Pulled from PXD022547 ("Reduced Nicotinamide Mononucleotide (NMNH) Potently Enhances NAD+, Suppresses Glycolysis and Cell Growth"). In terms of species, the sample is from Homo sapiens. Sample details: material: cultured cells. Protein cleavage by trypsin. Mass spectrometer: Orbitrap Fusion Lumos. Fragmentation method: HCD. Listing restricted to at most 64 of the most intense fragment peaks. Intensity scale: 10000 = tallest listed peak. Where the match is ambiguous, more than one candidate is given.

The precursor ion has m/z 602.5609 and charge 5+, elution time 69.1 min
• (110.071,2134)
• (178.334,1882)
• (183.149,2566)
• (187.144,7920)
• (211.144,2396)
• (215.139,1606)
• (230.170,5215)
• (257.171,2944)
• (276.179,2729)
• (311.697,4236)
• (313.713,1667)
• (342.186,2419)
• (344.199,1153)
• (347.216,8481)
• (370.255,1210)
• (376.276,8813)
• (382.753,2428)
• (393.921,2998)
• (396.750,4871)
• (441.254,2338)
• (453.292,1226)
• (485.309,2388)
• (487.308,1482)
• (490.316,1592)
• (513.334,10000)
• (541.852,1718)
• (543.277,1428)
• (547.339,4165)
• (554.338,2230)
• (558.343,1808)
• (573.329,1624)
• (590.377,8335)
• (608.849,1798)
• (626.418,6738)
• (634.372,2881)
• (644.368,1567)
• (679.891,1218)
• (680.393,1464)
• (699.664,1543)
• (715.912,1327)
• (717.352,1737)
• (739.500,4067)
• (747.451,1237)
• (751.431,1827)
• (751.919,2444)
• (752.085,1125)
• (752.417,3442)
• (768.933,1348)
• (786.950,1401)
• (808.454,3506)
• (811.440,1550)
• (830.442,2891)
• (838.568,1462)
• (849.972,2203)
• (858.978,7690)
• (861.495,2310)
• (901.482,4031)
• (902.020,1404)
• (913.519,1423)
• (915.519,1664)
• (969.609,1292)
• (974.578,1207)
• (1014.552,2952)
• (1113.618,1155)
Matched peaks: 376.28 y1 +K(tmt) | 513.33 y2 +H | 257.17 y2^2+ | 626.42 y3 +I | 313.71 y3^2+ | 739.50 y4 +I | 370.26 y4^2+ | 838.57 y5 +V | 969.61 y6 +M | 485.31 y6^2+ | 541.85 y7^2+ +L | 590.38 y8^2+ +P | 393.92 y8^3+ | 215.14 b2 +TL | 680.39 b8^2+ | 715.91 b9^2+ +A | 751.43 b10^2+ +A | 786.95 b11^2+ +A | 858.98 b13^2+ +SG | 915.52 b14^2+ +L | 849.97 b13-H2O^2+ | 187.14 a2 | 183.15 internal LP-CO | 211.14 internal LP | 342.19 internal PLM | 344.20 internal LMV | 441.25 internal PLMV | 487.31 internal K(tmt)E | 554.34 internal PLMVI | 558.34 internal K(tmt)EA | 110.07 imm. H | 230.17 intact tag
Leading candidate: TLEDGK(tmt)K(tmt)EAAASGLPLMVIIHK(tmt) [near certain]
Modified residues: a TMT 6/10/11-plex tag on K6, a TMT 6/10/11-plex tag on K7 and a TMT 6/10/11-plex tag on K22
Molecular formula: C127[13C]12H237N30[15N]3O37S
Monoisotopic mass: 3007.7712 Da
Mass error: -1.0 ppm
Backbone bonds with an ion: 14 of 21
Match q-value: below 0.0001